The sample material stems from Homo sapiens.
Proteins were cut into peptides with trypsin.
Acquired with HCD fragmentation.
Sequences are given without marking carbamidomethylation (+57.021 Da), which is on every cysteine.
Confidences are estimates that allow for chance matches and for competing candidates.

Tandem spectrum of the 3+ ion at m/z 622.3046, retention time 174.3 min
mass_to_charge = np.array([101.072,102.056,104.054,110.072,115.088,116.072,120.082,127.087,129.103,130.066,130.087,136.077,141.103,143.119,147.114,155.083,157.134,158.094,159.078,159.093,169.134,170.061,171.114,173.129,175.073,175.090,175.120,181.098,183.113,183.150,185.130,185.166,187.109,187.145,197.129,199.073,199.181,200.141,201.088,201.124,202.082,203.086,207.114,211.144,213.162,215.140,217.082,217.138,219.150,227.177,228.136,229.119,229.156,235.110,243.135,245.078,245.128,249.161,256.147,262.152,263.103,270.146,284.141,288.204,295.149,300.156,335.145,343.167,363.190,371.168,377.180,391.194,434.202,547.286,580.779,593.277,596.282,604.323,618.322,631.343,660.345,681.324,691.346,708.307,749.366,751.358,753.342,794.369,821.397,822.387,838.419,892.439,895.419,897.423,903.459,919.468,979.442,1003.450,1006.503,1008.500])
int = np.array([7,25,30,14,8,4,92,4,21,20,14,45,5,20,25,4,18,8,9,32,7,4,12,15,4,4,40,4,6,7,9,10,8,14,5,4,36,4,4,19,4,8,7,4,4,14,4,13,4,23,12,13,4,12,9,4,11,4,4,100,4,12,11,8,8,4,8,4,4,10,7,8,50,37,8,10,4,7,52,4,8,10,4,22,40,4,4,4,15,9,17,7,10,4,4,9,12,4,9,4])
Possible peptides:
1. SSLNSSPWSGLMALGN[+0.9840]SR [confident, 99%]
Mods: deamidation on N16; Precursor error: +7.2 ppm; Species: Homo sapiens; Order not shown by the fragments: L3-W8
What each peak is:
104.054 M immonium
158.094 y1-NH3
159.093 W immonium
175.073 b2
175.120 y1
245.128 y2-NH3
262.152 y2
270.146 b3-H2O
377.180 y3
434.202 y4
547.286 y5
618.322 y6
749.366 y7
919.468 y9
1003.450 b10
1006.503 y10